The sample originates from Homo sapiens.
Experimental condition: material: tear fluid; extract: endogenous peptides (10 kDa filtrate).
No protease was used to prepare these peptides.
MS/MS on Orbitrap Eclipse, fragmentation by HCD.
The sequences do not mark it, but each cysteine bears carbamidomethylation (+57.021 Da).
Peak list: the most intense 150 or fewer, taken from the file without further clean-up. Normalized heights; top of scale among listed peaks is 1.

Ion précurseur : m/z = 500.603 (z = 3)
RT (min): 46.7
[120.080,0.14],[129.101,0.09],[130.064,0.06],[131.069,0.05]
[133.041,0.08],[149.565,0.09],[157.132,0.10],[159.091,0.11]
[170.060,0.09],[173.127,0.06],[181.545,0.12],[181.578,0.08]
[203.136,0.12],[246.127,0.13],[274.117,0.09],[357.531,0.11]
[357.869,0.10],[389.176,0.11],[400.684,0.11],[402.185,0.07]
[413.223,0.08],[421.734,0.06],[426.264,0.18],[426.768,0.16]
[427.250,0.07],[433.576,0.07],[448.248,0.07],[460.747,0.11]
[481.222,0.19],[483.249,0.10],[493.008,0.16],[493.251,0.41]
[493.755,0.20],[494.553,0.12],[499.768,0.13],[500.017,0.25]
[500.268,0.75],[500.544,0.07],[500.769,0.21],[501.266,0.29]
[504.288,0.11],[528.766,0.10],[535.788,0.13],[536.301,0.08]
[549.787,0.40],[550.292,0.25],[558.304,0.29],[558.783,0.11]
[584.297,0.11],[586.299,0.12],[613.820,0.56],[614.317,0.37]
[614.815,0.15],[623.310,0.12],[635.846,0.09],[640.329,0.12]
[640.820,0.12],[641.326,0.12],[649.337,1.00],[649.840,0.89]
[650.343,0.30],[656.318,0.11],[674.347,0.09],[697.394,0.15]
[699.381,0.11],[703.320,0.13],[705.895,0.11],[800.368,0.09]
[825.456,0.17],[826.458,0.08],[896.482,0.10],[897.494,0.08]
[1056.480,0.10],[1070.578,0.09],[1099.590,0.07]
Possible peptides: {"KRDSPIQCIQAIA": 0.99}
Molecular formula: C63H110N20O20S; Calculated monoisotopic mass: 1498.7926 Da; Taxon: Homo sapiens; Neutral mass: 1498.787 Da; Stretches of unproven order: K1-I6, I12-A13
Peaks accounted for:
| m/z | ion |
|---|---|
| 203.136 | y2+ |
| 697.394 | b6+ |
| 825.456 | b7+ |
| 493.251 | b8++ |
| 549.787 | b9++ |
| 613.820 | b10++ |
| 649.337 | b11++ |
| 640.329 | b11-H2O++ |
| 640.820 | b11-NH3++ |
| 133.041 | immonium C(cam) |
| 493.755 | b8++ isotope |
| 550.292 | b9++ isotope |
| 614.317 | b10++ isotope |
| 614.815 | b10++ 2nd isotope |
| 641.326 | b11-NH3++ isotope |
| 649.840 | b11++ isotope |
| 650.343 | b11++ 2nd isotope |
| 826.458 | b7+ isotope |